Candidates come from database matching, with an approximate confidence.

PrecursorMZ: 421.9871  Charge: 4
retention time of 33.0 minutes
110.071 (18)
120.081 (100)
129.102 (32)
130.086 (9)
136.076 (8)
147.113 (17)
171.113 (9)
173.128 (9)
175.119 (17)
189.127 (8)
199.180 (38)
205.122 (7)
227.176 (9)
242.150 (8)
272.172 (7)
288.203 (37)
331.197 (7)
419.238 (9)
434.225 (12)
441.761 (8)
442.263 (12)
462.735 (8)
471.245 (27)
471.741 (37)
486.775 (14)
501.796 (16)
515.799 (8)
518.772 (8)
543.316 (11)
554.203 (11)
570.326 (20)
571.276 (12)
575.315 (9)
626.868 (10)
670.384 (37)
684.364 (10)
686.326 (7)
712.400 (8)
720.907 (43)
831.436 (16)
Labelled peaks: y1+ +R (175.119); y2+ +P (272.172); y3+ +F (419.238); y8++ (501.796); y9++ +H (570.326); y10++ +L (626.868); y11++ +S (670.384); y12++ +T (720.907); y12-NH3++ (712.400); b9-H2O++ (518.772); b10-H2O++ (575.315); QL internal (242.150); imm H (110.071); imm F (120.081)
Best hit: FPTSLHSRQLVFPR
Conf.: confident, 99%
Elemental formula: C78H121N23O19
Monoisotopic mass: 1683.9209 Da
Precursor mass error: -1.0 ppm
Bond coverage: 8 of 13
Neutral mass: 1683.919 Da
Order not shown by the fragments: F1-P2, S7-V11

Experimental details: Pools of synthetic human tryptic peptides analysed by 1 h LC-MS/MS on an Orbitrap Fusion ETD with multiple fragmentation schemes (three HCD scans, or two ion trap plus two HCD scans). Sample conditions: run type: standard. Spectra were acquired by HCD fragmentation. No biological sample was used; the peptides were synthesised.